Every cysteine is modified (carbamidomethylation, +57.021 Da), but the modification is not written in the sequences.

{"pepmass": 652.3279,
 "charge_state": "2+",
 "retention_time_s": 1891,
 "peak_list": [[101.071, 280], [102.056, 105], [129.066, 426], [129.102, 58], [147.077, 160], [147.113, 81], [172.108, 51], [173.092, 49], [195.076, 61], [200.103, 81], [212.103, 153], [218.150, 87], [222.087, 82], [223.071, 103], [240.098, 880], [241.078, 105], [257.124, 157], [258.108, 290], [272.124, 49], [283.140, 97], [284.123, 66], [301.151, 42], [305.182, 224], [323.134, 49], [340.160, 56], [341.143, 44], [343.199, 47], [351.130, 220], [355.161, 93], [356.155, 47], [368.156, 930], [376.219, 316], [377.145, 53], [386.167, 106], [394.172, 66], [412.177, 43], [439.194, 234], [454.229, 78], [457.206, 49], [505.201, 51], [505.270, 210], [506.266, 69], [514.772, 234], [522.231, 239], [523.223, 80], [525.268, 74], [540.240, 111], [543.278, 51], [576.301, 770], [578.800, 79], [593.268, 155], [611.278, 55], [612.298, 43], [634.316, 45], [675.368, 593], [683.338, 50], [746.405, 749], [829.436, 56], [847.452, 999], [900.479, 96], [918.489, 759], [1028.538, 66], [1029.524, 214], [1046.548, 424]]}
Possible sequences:
* EQQATAVAEASAK (0.99)
Calculated monoisotopic mass: 1302.6416 Da; Error: -0.2 ppm; Explained intensity: 76%; Cleavages seen: 10 of 12; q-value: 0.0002; Protein match: Small ribosomal subunit protein bS16 (rpsP, D8DW52); Measured neutral mass: 1302.641 Da; Residues whose order the peaks leave open: E1-Q2, A8-E9
Peaks accounted for: 101.071 -> imm Q, 102.056 -> a1, 129.102 -> y1-H2O, 147.113 -> y1, 172.108 -> internal QA-CO, 173.092 -> internal AT, 200.103 -> internal QA, 218.150 -> y2, 240.098 -> b2-H2O, 257.124 -> internal QQ, 258.108 -> b2, 272.124 -> internal AEA, 283.140 -> internal QAT-H2O, 301.151 -> internal QAT, 305.182 -> y3, 343.199 -> internal ATAV, 368.156 -> b3-H2O, 376.219 -> y4, 386.167 -> b3, 439.194 -> b4-H2O, 457.206 -> b4, 514.772 -> y11-H2O^2, 540.240 -> b5-H2O, 576.301 -> y6, 578.800 -> y12-H2O^2, 611.278 -> b6-H2O, 675.368 -> y7, 746.405 -> y8, 829.436 -> y9-H2O, 847.452 -> y9, 900.479 -> y10-H2O, 918.489 -> y10, 1028.538 -> y11-H2O, 1029.524 -> y11-NH3, 1046.548 -> y11

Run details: The biological source of the sample is Segatella baroniae B14. Conditions of this sample: strain: B14; material: cells; medium: M2-B. For digestion, trypsin was used. Peptides were fragmented with HCD and the spectra were recorded on Q Exactive HF.